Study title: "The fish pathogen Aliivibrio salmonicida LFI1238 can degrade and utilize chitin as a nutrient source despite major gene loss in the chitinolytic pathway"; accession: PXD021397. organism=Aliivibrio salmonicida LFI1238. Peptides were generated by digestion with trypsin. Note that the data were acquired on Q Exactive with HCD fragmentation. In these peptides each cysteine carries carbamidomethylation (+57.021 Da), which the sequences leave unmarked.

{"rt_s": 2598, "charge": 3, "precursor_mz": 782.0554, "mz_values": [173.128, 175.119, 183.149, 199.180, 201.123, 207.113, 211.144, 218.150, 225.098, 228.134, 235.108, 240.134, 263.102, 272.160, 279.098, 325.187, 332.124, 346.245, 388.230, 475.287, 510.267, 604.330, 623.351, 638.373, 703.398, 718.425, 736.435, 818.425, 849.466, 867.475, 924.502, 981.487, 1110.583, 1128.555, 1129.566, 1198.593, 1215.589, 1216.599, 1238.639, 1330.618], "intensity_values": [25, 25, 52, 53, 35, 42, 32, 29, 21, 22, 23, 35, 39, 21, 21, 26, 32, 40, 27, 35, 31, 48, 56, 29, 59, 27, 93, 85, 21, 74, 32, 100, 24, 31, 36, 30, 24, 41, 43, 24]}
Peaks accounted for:
201.123  y2-17
207.113  int(SF-28)
218.150  y2
225.098  int(SH)
235.108  int(SF)
263.102  int(FD)
272.160  b3
279.098  int(YD)
346.245  y3
475.287  y4
510.267  b5
604.330  y5
623.351  b6
703.398  y6
718.425  b7-18
736.435  b7
818.425  y7
849.466  b8-18
867.475  b8
981.487  y8
1128.555  y9
1129.566  b10
1198.593  b11-18
1215.589  y10
1216.599  b11
1330.618  y11
Plausible peptides: {"ALSHTLLMFDSFYDVEEKAK": 0.99}
Modified residues: none; Theoretical neutral mass: 2343.1457 Da; Precursor error: -0.6 ppm; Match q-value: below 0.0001; Taxon: Aliivibrio salmonicida; Observed mass: 2343.144 Da; Residues the ladder does not order: A1-S3, H4-T5, A19-K20
Another precursor seems to contribute: LIPLNQAEQVGAWSAQHIVNR, 3+, precursor 782.09. Ions: y1 175.119, y3 388.230, y5 638.373, y8 924.502, y9 1110.583, y11 1238.639